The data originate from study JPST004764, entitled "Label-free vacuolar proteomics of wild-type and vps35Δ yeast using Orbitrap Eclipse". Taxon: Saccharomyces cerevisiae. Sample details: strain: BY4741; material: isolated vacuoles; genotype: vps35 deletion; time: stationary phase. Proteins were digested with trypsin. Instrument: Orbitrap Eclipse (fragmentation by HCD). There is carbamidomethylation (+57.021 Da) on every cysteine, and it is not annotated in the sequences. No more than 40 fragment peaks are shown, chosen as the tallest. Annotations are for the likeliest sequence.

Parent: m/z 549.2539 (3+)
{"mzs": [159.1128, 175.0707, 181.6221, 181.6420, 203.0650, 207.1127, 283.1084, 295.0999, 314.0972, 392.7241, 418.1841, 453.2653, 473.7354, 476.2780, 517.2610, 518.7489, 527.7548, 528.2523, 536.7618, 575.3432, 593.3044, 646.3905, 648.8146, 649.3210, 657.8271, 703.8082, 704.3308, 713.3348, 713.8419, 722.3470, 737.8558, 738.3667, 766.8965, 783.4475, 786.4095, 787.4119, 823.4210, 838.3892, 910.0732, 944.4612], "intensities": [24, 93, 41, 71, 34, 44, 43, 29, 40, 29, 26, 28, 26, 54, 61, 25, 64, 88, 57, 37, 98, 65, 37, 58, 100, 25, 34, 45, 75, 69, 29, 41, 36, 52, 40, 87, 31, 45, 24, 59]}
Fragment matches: 476.28 is y4, 575.34 is y5, 646.39 is y6, 783.45 is y7, 536.76 is y9^2+, 593.30 is y10^2+, 657.83 is y11^2+, 722.35 is y12^2+, 203.07 is b2, 527.75 is y9-H2O^2+, 528.25 is y9-NH3^2+, 648.81 is y11-H2O^2+, 649.32 is y11-NH3^2+, 713.33 is y12-H2O^2+, 713.84 is y12-NH3^2+, 314.10 is b3-H2O, 175.07 is a2
Possible peptides:
#1 DSEEIQ(+0.98)CHAVSTLR, fairly confident
Modified residues: deamidation on Q6; Monoisotopic mass: 1644.7413 Da; Error: -0.9 ppm; Cleavages seen: 8 of 13; Species: Saccharomyces cerevisiae; Measured neutral mass: 1644.740 Da; Stretches of unproven order: D1-S2, Q6-C7, S11-R14